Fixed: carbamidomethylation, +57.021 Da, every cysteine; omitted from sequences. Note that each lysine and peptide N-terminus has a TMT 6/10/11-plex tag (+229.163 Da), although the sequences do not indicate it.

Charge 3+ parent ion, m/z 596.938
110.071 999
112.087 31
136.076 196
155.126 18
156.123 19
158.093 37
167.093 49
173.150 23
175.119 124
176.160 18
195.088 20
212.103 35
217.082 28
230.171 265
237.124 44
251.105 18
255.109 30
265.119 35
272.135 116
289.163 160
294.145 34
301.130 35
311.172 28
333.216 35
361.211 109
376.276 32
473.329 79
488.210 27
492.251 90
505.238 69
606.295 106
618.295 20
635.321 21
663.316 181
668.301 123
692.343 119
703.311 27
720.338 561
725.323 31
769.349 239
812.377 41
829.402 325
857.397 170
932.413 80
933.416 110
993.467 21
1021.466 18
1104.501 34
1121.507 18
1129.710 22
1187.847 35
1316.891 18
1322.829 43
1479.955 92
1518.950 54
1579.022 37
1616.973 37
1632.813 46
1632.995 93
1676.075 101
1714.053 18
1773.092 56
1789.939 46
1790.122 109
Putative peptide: MMNGGHYTYSENR
P(correct): 99%
Matched intensity: 76%
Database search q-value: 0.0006
From protein: Parkinson disease protein 7 (PARK7, Q99497)
Protein positions: 133-145
Species: Homo sapiens
Order taken from the database: S10-E11
Matched peaks: 110.071 [imm H], 720.338 [b5], 829.402 [a6], 230.171 [whole tag], 769.349 [y6], 136.076 [imm Y], 663.316 [b4], 857.397 [b6], 289.163 [y2], 175.119 [y1], 668.301 [y5], 692.343 [a5], 272.135 [y2-NH3], 361.211 [b1], 606.295 [b3], 492.251 [b2], 932.413 [y7], 505.238 [y4], 167.093 [int. GH-CO], 237.124 [int. YT-CO], 158.093 [y1-NH3], 333.216 [a1], 301.130 [int. HY], 265.119 [int. YT], 112.087 [imm R-NH3], 217.082 [int. SE], 488.210 [y4-NH3], 703.311 [b5-NH3], 635.321 [a4], 195.088 [int. GH], 1121.507 [b8], 251.105 [int. YS]

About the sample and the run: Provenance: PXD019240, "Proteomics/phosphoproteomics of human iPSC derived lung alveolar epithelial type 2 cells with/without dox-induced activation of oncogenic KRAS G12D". The sample was obtained from Homo sapiens. Recorded for this sample: strain: iPSC line with NKX2-1 GFP and SFTPC tdTomato reporters; material: iPSC-derived alveolar epithelial type 2 cells; genotype: doxycycline-inducible KRAS G12D in AAVS1; extract: whole proteome; tmt mix: doxycycline vs vehicle. Cleaved with trypsin. The measurements were made on Q Exactive HF-X. These are deconvoluted peaks, so an ion of higher charge, the precursor included, can appear at its 1+ m/z.